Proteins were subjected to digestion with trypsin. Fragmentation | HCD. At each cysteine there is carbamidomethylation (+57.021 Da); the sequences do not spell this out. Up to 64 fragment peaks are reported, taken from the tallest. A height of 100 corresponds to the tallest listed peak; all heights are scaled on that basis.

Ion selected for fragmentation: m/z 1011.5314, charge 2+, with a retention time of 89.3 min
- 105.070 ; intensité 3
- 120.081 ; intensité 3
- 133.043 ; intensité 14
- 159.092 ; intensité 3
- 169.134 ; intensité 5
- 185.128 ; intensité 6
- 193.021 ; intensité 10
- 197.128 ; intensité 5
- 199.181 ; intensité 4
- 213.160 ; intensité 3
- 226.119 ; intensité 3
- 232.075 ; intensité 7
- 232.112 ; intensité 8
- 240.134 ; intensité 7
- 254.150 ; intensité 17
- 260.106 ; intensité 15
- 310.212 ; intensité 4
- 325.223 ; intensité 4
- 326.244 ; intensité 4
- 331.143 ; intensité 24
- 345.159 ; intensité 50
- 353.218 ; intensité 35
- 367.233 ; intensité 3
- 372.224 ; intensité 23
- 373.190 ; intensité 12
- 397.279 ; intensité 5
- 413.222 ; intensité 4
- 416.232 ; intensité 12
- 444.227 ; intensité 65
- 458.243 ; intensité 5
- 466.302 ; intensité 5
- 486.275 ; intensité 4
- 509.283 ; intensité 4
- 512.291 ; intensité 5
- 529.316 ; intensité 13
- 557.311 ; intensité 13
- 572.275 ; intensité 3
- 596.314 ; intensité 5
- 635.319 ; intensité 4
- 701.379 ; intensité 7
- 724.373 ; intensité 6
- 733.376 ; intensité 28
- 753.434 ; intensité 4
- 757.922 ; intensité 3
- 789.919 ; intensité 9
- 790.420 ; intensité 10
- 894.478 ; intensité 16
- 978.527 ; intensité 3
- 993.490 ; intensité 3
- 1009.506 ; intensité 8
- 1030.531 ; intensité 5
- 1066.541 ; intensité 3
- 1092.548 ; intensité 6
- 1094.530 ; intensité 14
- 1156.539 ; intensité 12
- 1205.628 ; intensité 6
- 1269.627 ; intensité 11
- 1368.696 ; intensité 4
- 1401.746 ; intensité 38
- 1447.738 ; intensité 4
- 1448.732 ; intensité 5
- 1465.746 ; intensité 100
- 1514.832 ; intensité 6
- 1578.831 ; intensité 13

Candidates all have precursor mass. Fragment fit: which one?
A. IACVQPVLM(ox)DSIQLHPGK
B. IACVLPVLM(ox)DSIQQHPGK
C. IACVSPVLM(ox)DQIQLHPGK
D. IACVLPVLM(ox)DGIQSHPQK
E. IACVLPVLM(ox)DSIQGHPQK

It's D: IACVLPVLM(ox)DGIQSHPQK.

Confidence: confident
Peak assignments:
ion	m/z
imm. C(cam)	133.04
int PV-CO	169.13
b_2	185.13
int PV	197.13
int VL	213.16
int PQ	226.12
int AC	232.08
int CV-CO	232.11
int CV	260.11
int VLP	310.21
int ACV	331.14
b_3	345.16
y_3	372.22
int CVL	373.19
a_4	416.23
b_4	444.23
y_4	509.28
a_5	529.32
b_5	557.31
int PVLM(ox)D	572.28
y_5	596.31
y_11²⁺	635.32
y_13-CH4SO²⁺	701.38
y_6	724.37
y_13²⁺	733.38
b_7	753.43
y_14-CH4SO²⁺	757.92
y_14²⁺	789.92
y_14²⁺+i	790.42
y_8	894.48
y_9	1009.51
y_10-CH4SO	1092.55
y_10	1156.54
y_11-CH4SO	1205.63
y_11	1269.63
y_12	1368.70
y_13-CH4SO	1401.75
y_13-H2O	1447.74
y_13-H2O+i	1448.73
y_13	1465.75
y_14-CH4SO	1514.83
y_14	1578.83